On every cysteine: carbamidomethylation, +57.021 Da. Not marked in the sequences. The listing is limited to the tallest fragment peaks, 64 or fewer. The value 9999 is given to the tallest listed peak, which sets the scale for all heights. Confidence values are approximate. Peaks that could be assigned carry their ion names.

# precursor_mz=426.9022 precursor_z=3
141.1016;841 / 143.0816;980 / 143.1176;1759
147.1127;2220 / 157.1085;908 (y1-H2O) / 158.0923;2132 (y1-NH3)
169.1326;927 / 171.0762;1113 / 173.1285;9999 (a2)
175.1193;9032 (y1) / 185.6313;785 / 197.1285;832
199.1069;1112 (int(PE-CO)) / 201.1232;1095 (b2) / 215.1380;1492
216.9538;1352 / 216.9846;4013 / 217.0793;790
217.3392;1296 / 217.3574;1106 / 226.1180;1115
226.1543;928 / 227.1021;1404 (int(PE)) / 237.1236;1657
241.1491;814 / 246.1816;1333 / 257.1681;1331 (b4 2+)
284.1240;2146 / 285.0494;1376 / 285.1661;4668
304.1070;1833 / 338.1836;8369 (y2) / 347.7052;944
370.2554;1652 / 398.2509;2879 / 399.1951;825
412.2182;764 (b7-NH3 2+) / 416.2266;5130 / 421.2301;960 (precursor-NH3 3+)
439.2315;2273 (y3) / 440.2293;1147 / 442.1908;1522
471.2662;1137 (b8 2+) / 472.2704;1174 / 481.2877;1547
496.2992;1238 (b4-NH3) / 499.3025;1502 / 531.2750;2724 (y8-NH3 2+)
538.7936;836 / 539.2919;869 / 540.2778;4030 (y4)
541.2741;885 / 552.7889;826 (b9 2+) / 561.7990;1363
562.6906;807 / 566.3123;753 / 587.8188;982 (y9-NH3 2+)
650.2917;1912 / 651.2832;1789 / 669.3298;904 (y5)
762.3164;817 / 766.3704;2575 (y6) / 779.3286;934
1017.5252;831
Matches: {"SLRRPETTYR": "firm"}
Elemental formula: C54H91N19O17
Precursor mass error: +0.6 ppm
Explained intensity: 45%
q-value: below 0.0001
Species: Bos taurus
Observed mass: 1277.685 Da

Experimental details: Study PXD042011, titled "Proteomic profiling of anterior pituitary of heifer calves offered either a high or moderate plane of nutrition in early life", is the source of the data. Sample: Bos taurus. The sample: material: anterior pituitary; time: 21 weeks of age. Proteins were cut into peptides with trypsin. Spectra were acquired by HCD fragmentation; the instrument was Q Exactive HF.